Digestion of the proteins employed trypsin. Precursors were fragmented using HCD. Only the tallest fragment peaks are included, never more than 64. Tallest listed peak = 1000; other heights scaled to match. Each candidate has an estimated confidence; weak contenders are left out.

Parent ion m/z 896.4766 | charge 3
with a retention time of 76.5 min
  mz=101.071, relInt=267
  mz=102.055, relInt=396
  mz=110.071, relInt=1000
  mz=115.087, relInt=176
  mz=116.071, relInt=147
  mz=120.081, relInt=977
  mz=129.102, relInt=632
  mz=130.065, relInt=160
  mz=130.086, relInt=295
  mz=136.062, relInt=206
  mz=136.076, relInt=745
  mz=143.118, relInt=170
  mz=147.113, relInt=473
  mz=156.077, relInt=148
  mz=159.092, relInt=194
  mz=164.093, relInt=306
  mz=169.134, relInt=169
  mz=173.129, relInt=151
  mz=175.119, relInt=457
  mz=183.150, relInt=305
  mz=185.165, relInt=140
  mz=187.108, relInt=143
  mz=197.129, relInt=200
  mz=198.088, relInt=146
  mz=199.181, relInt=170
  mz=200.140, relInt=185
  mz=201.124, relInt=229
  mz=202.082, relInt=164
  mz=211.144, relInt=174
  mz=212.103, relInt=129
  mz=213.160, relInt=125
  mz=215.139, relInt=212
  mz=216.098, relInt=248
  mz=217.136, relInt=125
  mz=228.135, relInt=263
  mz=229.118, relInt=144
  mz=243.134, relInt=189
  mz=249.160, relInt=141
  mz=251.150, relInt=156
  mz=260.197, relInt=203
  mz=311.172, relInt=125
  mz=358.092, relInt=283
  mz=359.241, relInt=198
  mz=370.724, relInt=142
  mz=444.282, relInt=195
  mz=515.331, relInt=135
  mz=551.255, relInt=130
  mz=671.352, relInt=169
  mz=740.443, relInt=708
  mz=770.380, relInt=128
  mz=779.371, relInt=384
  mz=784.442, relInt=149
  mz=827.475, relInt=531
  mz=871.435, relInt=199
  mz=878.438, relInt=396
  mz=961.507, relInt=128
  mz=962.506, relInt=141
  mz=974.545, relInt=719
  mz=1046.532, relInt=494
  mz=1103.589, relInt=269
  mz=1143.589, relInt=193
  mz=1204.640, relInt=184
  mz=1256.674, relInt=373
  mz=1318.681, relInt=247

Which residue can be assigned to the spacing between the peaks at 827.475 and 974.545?
The interval measures 147.070 and matches phenylalanine (F), residue mass 147.068.

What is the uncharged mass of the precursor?
2686.408 Da; that is (m/z − 1.00728) times 3.

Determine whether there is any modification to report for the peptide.
None to report.

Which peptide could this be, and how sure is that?
- IYGSLHLFDPIINTEFSPQGVALR: confident

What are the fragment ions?
101.071 immonium Q, 102.055 immonium E, 110.071 immonium H, 120.081 immonium F, 136.076 immonium Y, 173.129 int SL-CO, 175.119 y1, 183.150 int PI-CO, 198.088 int NT-H2O, 200.140 int IN-CO, 201.124 int SL, 211.144 int PI, 216.098 int NT, 228.135 int IN, 249.160 a2, 251.150 int LH, 359.241 y3, 370.724 y7^2+, 515.331 y5, 671.352 b6, 740.443 y7, 784.442 b7, 827.475 y8, 974.545 y9, 1046.532 b9, 1103.589 y10, 1143.589 b10, 1204.640 y11, 1256.674 b11, 1318.681 y12